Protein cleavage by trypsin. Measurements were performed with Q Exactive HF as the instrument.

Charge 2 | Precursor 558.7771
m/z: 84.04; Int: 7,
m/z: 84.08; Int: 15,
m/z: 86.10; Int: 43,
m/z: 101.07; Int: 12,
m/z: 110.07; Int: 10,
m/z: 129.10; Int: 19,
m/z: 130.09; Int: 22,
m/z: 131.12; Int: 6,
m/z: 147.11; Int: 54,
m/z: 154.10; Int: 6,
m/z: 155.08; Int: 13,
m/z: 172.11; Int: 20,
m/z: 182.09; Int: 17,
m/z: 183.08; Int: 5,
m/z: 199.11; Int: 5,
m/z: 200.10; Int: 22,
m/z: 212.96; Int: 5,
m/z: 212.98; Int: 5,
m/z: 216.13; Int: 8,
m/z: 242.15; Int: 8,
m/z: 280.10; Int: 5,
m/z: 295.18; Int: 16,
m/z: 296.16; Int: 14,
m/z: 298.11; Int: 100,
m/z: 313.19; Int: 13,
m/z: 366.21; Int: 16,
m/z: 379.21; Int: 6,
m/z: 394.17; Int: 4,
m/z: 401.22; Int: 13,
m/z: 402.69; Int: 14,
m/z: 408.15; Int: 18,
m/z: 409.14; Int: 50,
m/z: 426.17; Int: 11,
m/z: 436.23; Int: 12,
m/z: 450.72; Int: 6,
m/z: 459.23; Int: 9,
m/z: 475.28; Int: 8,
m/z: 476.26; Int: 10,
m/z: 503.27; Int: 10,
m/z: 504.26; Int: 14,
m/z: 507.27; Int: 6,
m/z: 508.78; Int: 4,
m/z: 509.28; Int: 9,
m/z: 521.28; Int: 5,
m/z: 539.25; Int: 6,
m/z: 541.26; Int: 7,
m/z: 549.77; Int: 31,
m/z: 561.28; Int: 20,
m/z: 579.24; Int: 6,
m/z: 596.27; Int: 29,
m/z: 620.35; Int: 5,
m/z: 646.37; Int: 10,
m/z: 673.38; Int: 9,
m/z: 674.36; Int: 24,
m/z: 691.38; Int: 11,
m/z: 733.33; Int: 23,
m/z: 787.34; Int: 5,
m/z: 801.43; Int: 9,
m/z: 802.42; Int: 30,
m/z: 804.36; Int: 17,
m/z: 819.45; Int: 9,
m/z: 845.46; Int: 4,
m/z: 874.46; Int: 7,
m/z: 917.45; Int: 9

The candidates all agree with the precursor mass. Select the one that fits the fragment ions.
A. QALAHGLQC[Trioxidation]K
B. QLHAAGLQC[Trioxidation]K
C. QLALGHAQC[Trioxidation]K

Candidate A, QALAHGLQC[Trioxidation]K. Matched ions (b and y): 15 for A, 10 for B and 10 for C.

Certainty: good
Interpreted peaks: 84.04 (imm. Q-NH3), 84.08 (imm. K-NH3), 86.10 (imm. L/I), 101.07 (a1), 110.07 (imm. H), 129.10 (y1-H2O), 130.09 (y1-NH3), 147.11 (y1), 172.11 (a2), 182.09 (b2-H2O), 183.08 (b2-NH3), 200.10 (b2), 242.15 (int(LQ)), 280.10 (y2-H2O), 295.18 (b3-H2O), 296.16 (b3-NH3), 298.11 (y2), 313.19 (b3), 366.21 (b4-H2O), 379.21 (int(LAHG)), 394.17 (y7-NH3++), 401.22 (b8-H2O++), 402.69 (y7++), 408.15 (y3-H2O), 409.14 (y3-NH3), 426.17 (y3), 436.23 (int(HGLQ)), 450.72 (y8-NH3++), 459.23 (y8++), 503.27 (b5-H2O), 521.28 (b5), 539.25 (y4), 549.77 (precursor-H2O++), 561.28 (b6-NH3), 579.24 (y5-NH3), 596.27 (y5), 673.38 (b7-H2O), 674.36 (b7-NH3), 691.38 (b7), 733.33 (y6), 787.34 (y7-NH3), 801.43 (b8-H2O), 802.42 (b8-NH3), 804.36 (y7), 819.45 (b8), 917.45 (y8)